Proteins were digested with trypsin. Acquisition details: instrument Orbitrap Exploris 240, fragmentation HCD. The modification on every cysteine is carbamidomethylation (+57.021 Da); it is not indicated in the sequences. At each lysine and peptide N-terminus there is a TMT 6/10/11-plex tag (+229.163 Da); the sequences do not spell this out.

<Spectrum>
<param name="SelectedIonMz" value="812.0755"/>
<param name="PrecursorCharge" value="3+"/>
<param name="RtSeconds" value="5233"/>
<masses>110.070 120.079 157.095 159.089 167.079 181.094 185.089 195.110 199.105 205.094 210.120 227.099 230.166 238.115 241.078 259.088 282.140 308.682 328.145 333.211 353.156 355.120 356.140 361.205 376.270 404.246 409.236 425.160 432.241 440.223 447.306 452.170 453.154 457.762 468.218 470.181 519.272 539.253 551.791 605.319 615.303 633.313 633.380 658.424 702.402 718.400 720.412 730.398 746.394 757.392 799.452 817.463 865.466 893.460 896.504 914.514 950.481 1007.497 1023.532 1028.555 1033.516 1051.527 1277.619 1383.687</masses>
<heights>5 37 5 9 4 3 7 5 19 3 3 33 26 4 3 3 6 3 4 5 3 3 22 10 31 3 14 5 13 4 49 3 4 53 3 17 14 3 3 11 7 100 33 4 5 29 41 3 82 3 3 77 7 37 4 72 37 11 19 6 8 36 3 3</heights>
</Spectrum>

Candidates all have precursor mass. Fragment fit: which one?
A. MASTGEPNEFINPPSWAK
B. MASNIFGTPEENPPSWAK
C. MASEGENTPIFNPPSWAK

Option B. Totals of matched b and y ions: 12 for A, 19 for B and 13 for C.

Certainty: very high
Fragment ions: 633.313: b4, 746.394: b5, 817.463: y5, 914.514: y6, 457.762: y6++, 447.306: y2, 720.412: y4, 950.481: b7, 120.079: imm. F, 893.460: b6, 1051.527: b8, 227.099: int(PE), 633.380: y3, 376.270: y1, 718.400: a5, 230.166: whole tag, 356.140: int(PEE), 1023.532: a8, 199.105: int(TP), 470.181: int(PEEN), 519.272: b3, 409.236: y5++, 432.241: b2, 605.319: a4, 361.205: b1, 159.089: imm. W, 1033.516: b8-H2O, 865.466: a6, 185.089: int(PS), 615.303: b4-H2O, 1028.555: y7, 282.140: int(PPS), 195.110: int(PP), 157.095: int(PS-CO), 333.211: a1, 702.402: y4-H2O, 896.504: y6-H2O, 167.079: int(PS-H2O), 328.145: int(TPE), 205.094: int(FG), 799.452: y5-H2O, 468.218: int(PPSW), 241.078: int(EE-H2O), 539.253: int(PPSWA), 404.246: a2, 1277.619: b10, 181.094: int(TP-H2O), 259.088: int(EE), 1383.687: y10, 308.682: y3-NH3++